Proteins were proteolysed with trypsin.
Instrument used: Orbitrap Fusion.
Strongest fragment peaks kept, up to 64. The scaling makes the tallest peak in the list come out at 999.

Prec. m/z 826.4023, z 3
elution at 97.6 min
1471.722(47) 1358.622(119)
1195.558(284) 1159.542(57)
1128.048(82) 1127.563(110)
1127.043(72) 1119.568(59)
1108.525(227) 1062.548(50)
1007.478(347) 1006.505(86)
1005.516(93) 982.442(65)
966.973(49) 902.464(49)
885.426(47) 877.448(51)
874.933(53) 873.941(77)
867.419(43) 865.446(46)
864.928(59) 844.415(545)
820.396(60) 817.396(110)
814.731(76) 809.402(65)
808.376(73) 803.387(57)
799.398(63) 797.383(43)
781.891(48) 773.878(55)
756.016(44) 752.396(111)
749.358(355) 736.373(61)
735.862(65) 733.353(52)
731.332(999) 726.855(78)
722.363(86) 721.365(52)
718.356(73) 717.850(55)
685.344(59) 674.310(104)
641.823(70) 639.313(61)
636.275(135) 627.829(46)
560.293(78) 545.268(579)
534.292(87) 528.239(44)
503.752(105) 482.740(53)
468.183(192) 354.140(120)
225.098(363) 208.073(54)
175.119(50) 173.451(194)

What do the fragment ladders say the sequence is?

Precursor: m/z 826.4023; charge: 3+; neutral mass: 2476.185 Da.

y ladder from the C-terminus, baseline water + proton = 19.018:
y1 175.119: +156.101 = R
y? 545.268: +370.149 = residues not identified by this step
y? 674.310: +129.042 = E
y? 731.332: +57.022 = G
y? 844.415: +113.083 = L/I
y? 1007.478: +163.063 = Y
y? 1108.525: +101.047 = T
y? 1195.558: +87.033 = S
y? 1358.622: +163.064 = Y
y? 1471.722: +113.100 = L/I
Last y ion to whole peptide (MH+): 1005.47 = residues not identified by this step

We read the b series from the N-terminus, starting from a proton (1.007):
b2 225.098: +224.091 = a gap that could be H + S
b3 354.140: +129.042 = E
b4 468.183: +114.043 = N
b6 636.275: +168.092 = a gap that could be A + P
b7 749.358: +113.083 = L/I
b8 877.448: +128.090 = K
b9 1006.505: +129.057 = E

Result: <gap 224.091>EN<gap 168.092>LKELYSTYLGE<gap 370.149>R, incomplete where a mass is shown. Mass does not tell L from I, so L stands for either.

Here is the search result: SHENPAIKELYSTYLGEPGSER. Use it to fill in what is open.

224.091: SH, 224.091 by calculation
168.092: PA, 168.090 by calculation
370.149: PGSE, 370.149 by calculation
Peptide mass: 2476.187 Da (calculated).

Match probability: 99%
Annotated peaks: y1 (175.119), b2 (225.098), b3 (354.140), b4 (468.183), b9^2+ (503.752), y5-NH3 (528.239), internal-KELY (534.292), y5 (545.268), b10^2+ (560.293), b6 (636.275), b11^2+ (641.823), y6 (674.310), b12^2+ (685.344), a7 (721.365), b13-H2O^2+ (726.855), y7 (731.332), b13^2+ (735.862), b7 (749.358), b14^2+ (817.396), parent-H2O^3+ (820.396), y8 (844.415), y15^2+ (864.928), b15^2+ (873.941), b8 (877.448), b17^2+ (966.973), y18^2+ (1005.516), b9 (1006.505), y9 (1007.478), y19^2+ (1062.548), y10 (1108.525), b10 (1119.568), y20^2+ (1127.043), y11 (1195.558), y12 (1358.622), y13 (1471.722)